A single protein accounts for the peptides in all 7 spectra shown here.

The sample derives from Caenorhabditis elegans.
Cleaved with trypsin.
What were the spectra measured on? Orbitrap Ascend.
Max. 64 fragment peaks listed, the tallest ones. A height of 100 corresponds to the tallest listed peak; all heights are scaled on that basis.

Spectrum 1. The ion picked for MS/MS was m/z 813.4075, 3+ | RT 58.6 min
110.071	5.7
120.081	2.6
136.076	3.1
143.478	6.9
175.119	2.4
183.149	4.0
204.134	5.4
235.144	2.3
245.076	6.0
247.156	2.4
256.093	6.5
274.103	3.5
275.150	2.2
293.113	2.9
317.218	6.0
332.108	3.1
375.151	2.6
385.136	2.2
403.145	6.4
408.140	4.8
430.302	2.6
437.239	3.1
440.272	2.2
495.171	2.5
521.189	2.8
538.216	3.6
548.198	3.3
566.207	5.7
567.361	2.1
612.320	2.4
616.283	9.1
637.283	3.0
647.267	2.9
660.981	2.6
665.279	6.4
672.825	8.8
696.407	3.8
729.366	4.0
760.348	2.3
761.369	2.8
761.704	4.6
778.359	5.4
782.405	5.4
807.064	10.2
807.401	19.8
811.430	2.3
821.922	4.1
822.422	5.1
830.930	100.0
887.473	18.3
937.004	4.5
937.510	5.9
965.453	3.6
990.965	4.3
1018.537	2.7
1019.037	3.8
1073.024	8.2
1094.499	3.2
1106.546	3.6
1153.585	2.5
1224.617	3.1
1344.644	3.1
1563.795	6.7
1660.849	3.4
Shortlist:
1. ASDEYVLPPLEANDLDEHLIGK, 99%
Explained peaks:
110.071	immonium H
136.076	immonium Y
204.134	y2
245.076	int(DE)
256.093	b3-H2O
274.103	b3
293.113	int(EY)
317.218	y3
332.108	int(SDE)
375.151	a4
385.136	b4-H2O
403.145	b4
408.140	int(DEY)
430.302	y4
437.239	int(PPLE)
495.171	int(SDEY)
538.216	a5
548.198	b5-H2O
566.207	b5
567.361	y5
637.283	a6
647.267	b6-H2O
665.279	b6
696.407	y6
760.348	b7-H2O
778.359	b7
782.405	y14 2+
807.401	p-H2O 3+
811.430	y7
821.922	y15-H2O 2+
822.422	y15-NH3 2+
830.930	y15 2+
887.473	y16 2+
937.004	y17 2+
937.510	y17 2+ 13C
1018.537	y18 2+
1019.037	y18 2+ 13C
1153.585	y10
1224.617	y11
1563.795	y14
1660.849	y15

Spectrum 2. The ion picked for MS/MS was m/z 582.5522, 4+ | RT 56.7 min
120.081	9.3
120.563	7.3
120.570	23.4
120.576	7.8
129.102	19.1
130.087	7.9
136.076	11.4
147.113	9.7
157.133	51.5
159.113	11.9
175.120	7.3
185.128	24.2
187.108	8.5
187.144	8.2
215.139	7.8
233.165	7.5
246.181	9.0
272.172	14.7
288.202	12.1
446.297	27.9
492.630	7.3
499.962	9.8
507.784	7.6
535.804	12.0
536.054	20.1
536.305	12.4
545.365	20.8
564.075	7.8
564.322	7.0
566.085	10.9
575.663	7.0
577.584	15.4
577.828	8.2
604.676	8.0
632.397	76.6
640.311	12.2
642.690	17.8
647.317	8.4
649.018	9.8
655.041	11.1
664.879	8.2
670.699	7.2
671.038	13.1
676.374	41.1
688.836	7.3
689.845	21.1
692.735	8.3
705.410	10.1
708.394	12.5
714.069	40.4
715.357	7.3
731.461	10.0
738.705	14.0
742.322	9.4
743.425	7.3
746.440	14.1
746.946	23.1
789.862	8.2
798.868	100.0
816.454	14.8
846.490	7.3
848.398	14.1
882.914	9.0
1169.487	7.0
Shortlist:
1. IADKNADDRFFTSDVSVSLVK, 99%
Explained peaks:
120.081	immonium F
129.102	y1-H2O
130.087	y1-NH3
147.113	y1
157.133	a2
159.113	int(VS-CO)
185.128	b2
187.108	int(VS)
215.139	y4-NH3 2+
246.181	y2
446.297	y4
545.365	y5
632.397	y6
647.317	b11 2+
688.836	b12-H2O 2+
731.461	y7
738.705	y20 3+
789.862	b14-H2O 2+
798.868	b14 2+
846.490	y8
848.398	b15 2+
882.914	b16-H2O 2+

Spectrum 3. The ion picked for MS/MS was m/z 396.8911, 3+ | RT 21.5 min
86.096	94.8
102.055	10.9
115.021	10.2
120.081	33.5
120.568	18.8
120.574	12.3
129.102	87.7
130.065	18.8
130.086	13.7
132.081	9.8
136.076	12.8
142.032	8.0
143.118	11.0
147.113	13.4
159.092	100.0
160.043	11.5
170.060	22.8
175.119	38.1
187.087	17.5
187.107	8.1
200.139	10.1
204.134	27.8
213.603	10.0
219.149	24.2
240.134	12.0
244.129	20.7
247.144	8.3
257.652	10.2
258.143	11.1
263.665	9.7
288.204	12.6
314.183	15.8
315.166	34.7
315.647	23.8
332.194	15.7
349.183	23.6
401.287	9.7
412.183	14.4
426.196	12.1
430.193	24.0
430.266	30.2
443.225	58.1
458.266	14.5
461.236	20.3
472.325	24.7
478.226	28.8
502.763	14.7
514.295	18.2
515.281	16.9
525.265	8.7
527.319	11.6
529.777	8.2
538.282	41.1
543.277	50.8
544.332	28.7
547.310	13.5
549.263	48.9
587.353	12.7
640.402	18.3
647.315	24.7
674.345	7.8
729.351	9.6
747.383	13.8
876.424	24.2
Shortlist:
1. KSTLPLAESSR, 99%
Explained peaks:
86.096	immonium L/I
102.055	immonium E
175.119	y1
349.183	y3
430.266	b4
478.226	y4
527.319	b5
549.263	y5
640.402	b6

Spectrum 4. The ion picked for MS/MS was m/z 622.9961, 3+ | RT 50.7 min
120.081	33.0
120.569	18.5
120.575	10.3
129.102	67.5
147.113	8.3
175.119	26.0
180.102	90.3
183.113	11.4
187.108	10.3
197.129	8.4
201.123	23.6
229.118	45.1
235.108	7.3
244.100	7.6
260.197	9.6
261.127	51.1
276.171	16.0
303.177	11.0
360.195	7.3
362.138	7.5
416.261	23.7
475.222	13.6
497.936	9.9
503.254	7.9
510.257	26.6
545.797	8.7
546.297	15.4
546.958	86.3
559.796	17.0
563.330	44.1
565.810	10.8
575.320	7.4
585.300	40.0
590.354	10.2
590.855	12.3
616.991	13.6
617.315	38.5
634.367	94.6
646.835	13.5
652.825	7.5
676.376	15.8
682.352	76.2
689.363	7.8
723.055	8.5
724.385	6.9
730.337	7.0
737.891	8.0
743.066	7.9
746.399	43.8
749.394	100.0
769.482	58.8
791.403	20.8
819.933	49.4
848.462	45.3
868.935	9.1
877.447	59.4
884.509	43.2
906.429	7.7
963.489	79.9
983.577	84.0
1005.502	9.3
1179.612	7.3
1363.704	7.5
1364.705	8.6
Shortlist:
1. IDFKANSKDVDAFLQR, 99%
Explained peaks:
120.081	immonium F
175.119	y1
201.123	a2
229.118	b2
276.171	int(FK)
303.177	y2
416.261	y3
497.936	y13 3+
510.257	b9 2+
546.297	y9 2+
546.958	y14 3+
559.796	b10 2+
563.330	y4
575.320	b5
585.300	y15 3+
616.991	p-H2O 3+
617.315	b11 2+
634.367	y5
646.835	y11 2+
652.825	b12 2+
682.352	y12 2+
689.363	b6
737.891	y13-NH3 2+
746.399	y13 2+
749.394	y6
819.933	y14 2+
848.462	y7
868.935	y15-NH3 2+
877.447	y15 2+
963.489	y8
1363.704	y12
1364.705	y12 13C

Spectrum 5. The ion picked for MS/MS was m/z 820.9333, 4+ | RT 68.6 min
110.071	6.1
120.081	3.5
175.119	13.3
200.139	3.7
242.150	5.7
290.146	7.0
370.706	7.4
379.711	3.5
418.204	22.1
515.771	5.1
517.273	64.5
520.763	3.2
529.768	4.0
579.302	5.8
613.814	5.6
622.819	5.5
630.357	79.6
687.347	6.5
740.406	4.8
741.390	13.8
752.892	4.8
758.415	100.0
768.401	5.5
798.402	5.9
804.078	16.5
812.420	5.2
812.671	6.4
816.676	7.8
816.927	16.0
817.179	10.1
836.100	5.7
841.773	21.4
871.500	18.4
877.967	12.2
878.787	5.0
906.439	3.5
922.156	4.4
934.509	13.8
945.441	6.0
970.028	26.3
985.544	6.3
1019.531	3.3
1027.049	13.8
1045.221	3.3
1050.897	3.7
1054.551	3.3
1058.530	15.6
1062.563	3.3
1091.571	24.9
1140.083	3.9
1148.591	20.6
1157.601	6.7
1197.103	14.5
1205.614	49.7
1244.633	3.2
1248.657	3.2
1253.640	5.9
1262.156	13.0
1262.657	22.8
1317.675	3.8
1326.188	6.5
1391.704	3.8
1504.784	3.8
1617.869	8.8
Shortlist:
1. MGETVRPSSIVSFLLHIANENNLQIVQDR, 99%
Explained peaks:
110.071	immonium H
120.081	immonium F
175.119	y1
242.150	int(LQ)
290.146	y2
370.706	y6-H2O 2+
379.711	y6 2+
418.204	y3
517.273	y4
520.763	b10-H2O 2+
529.768	b10 2+
579.302	b11 2+
613.814	b12-H2O 2+
622.819	b12 2+
630.357	y5
687.347	b13-H2O 2+
740.406	y6-H2O
741.390	y6-NH3
752.892	b14 2+
758.415	y6
804.078	b22 3+
816.676	p-NH3 4+
816.927	p-NH3 4+ 13C
817.179	p-NH3 4+ 13C2
841.773	b23 3+
871.500	y7
877.967	b16 2+
922.156	b25 3+
934.509	b17 2+
945.441	b9
970.028	b18 2+
985.544	y8
1027.049	b19 2+
1058.530	b10
1062.563	y18 2+
1091.571	b20 2+
1140.083	b21-NH3 2+
1148.591	b21 2+
1157.601	b11
1197.103	b22-NH3 2+
1205.614	b22 2+
1244.633	b12
1253.640	b23-NH3 2+
1262.156	b23 2+
1262.657	b23 2+ 13C
1317.675	b24-NH3 2+
1326.188	b24 2+
1391.704	b13
1504.784	b14
1617.869	b15

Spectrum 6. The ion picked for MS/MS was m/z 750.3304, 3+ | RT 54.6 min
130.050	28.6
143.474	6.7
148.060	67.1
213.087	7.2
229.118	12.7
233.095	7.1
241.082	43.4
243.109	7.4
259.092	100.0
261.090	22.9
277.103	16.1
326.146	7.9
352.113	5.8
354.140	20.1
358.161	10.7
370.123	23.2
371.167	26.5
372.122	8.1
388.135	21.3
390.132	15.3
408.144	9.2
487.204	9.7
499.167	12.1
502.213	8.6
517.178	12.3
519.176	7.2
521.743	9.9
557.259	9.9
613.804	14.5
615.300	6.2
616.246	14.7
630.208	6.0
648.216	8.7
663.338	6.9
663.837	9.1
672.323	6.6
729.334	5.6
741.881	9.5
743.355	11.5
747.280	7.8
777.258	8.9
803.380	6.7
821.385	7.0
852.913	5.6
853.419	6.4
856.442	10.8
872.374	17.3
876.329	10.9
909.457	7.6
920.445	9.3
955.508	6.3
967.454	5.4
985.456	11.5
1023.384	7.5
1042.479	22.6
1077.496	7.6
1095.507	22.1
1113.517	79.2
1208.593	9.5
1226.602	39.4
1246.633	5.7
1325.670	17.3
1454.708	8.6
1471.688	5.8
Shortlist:
1. GAGGQPTTSDLGAIVEEEEMEE, 99%
Explained peaks:
130.050	y1-H2O
148.060	y1
229.118	int(DL)
233.095	int(EM-CO)
243.109	b4
259.092	y2-H2O
261.090	int(EM)
277.103	y2
354.140	b5-NH3
358.161	int(VEE)
370.123	int(EEE-H2O)
371.167	b5
388.135	int(EEE)
390.132	y3-H2O
408.144	y3
487.204	int(VEEE)
502.213	int(PTTSD)
517.178	int(EEEE)
519.176	y4-H2O
615.300	int(PTTSDL)
648.216	y5-H2O
777.258	y6-H2O
872.374	b10
967.454	b11-H2O
985.456	b11
1023.384	y8
1042.479	b12
1095.507	b13-H2O
1113.517	b13
1208.593	b14-H2O
1226.602	b14
1325.670	b15
1454.708	b16

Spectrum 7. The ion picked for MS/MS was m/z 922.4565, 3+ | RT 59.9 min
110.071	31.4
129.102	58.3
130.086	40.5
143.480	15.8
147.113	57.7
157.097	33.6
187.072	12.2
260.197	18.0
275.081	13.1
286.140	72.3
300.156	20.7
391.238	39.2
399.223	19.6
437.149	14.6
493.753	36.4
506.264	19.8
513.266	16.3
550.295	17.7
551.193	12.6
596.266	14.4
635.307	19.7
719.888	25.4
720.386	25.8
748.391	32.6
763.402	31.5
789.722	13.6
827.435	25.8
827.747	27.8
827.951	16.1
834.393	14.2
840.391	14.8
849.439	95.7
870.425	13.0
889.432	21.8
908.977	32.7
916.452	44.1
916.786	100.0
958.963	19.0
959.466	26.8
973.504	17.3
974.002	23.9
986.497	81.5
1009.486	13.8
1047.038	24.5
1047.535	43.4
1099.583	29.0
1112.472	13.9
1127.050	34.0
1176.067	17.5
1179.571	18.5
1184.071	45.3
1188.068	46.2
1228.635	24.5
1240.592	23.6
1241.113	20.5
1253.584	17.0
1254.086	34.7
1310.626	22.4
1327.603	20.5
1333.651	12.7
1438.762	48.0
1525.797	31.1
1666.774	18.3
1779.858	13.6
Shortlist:
1. VGELNC[+57.0215]FEYKSPLEIHTIEDMIK, 99%
Explained peaks:
110.071	immonium H
129.102	a2
130.086	y1-NH3
147.113	y1
157.097	b2
187.072	int(GE)
260.197	y2
275.081	int(NC[+57.0215])
286.140	b3
300.156	int(GEL)
391.238	y3
399.223	b4
437.149	int(C[+57.0215]FE)
493.753	y8 2+
506.264	y4
513.266	b5
550.295	y9 2+
551.193	int(NC[+57.0215]FE)
635.307	y5
719.888	y12 2+
720.386	y12 2+ 13C
748.391	y6
763.402	y13 2+
849.439	y7
870.425	y21 3+
889.432	y22 3+
908.977	y15 2+
916.452	p-H2O 3+
916.786	p-NH3 3+
958.963	b16 2+
959.466	b16 2+ 13C
973.504	y16 2+
974.002	y16 2+ 13C
986.497	y8
1009.486	b17 2+
1047.038	y17 2+
1047.535	y17 2+ 13C
1099.583	y9
1112.472	b9
1127.050	y18 2+
1184.071	y19 2+
1188.068	b20 2+
1228.635	y10
1253.584	b21 2+
1254.086	b21 2+ 13C
1327.603	b11
1333.651	y22 2+
1438.762	y12
1525.797	y13
1666.774	b14
1779.858	b15

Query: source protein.
Condensin complex subunit dpy-26 (dpy-26, G5EGE9).

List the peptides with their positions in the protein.
VGELNCFEYKSPLEIHTIEDMIK (67-89), IDFKANSKDVDAFLQR (199-214), IADKNADDRFFTSDVSVSLVK (305-325), KSTLPLAESSR (368-378), ASDEYVLPPLEANDLDEHLIGK (444-465), MGETVRPSSIVSFLLHIANENNLQIVQDR (1143-1171), GAGGQPTTSDLGAIVEEEEMEE (1242-1263).

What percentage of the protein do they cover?
144 of the 1263 residues, or 11%.